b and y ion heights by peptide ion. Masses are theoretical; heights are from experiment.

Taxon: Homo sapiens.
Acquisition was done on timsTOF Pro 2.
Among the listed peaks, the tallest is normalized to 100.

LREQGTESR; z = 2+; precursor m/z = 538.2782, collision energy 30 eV
262.151 84 y2
270.192 94 b2
399.235 42 b3
527.294 72 b4
549.263 100 y5
584.315 69 b5
677.321 65 y6
685.363 50 b6
806.364 11 y7
814.405 53 b7
901.437 66 b8

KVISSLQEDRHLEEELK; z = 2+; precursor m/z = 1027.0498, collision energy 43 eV
341.255 64 b3
389.239 53 y3
518.282 100 y4
647.325 57 y5
756.461 36 b7
760.409 38 y6
885.504 43 b8
897.468 90 y7
1000.531 19 b9
1053.569 61 y8
1156.632 52 b10
1168.596 8 y9
1297.638 16 y10
1406.775 31 b12

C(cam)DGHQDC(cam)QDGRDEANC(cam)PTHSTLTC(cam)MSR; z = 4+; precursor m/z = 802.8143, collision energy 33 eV
357.119 100 b6(2+)
470.145 56 b4
546.750 81 y9(2+)
654.270 51 y5
713.231 36 b6
722.752 35 b12(2+)
767.354 47 y6
868.402 62 y7
879.813 96 b15(2+)
940.390 70 y16(2+)
955.434 46 y8
959.828 65 b16(2+)
1092.492 75 y9
1116.347 80 b9
1290.593 37 y11

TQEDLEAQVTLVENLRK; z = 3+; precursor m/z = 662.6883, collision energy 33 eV
230.114 47 b2
303.214 27 y2
359.156 20 b3
416.298 30 y3
436.272 40 y7(2+)
474.183 46 b4
486.795 16 y8(2+)
530.341 32 y4
536.330 30 y9(2+)
587.267 25 b5
600.359 54 y10(2+)
635.878 4 y11(2+)
659.383 62 y5
700.399 66 y12(2+)
716.310 28 b6
756.941 29 y13(2+)
758.452 100 y6
787.347 22 b7
814.454 32 y14(2+)
871.536 55 y7
878.976 57 y15(2+)
915.405 20 b8
972.584 47 y8
1071.652 40 y9
1199.711 18 y10
1270.748 26 y11

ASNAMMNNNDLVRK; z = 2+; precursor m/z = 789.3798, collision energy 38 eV
273.119 74 b3
344.156 100 b4
402.282 67 y3
475.197 39 b5
515.366 74 y4
606.237 29 b6
744.436 61 y6
834.323 47 b8
972.522 59 y8
1103.563 17 y9
1176.477 27 b11
1234.603 29 y10
1419.683 49 y12